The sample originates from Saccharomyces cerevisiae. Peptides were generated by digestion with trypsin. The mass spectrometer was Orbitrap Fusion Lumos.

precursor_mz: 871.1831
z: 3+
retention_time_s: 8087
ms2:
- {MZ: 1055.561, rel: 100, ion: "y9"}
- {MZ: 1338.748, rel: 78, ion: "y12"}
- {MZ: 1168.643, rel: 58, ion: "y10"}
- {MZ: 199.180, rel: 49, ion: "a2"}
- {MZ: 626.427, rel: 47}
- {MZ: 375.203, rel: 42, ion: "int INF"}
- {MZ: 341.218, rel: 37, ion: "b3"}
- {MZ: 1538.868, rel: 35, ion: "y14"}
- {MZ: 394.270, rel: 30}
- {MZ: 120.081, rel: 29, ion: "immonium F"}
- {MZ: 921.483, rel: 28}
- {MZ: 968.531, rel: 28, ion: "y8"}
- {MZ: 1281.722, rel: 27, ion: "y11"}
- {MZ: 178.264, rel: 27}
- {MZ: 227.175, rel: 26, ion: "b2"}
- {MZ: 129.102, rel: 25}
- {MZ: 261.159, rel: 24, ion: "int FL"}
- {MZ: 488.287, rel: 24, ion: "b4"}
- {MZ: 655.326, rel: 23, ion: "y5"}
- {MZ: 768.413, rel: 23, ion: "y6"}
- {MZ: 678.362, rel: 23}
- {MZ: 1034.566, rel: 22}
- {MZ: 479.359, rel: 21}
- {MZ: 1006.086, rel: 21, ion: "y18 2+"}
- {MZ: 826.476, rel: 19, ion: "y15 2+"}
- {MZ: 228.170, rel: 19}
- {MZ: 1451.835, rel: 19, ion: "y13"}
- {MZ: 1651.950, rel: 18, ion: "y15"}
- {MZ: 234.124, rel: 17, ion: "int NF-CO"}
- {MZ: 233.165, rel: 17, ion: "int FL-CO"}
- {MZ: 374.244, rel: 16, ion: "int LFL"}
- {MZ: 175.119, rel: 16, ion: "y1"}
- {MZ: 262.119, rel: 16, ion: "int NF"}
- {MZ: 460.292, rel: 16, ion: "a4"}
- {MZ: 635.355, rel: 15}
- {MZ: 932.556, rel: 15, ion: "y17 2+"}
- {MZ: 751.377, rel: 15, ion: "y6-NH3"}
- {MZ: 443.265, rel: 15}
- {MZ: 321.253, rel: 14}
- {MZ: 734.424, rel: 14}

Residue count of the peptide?
23 amino acid residues.

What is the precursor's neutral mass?
The value is 2610.527 Da, the product of (m/z − 1.00728) and 3.

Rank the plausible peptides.
  IINFLFLVISIGLISSLLNTQHR (99%)

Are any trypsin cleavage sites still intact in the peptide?
None present.

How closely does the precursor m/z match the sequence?
m/z (calc) = 871.1827; error = +0.5 ppm.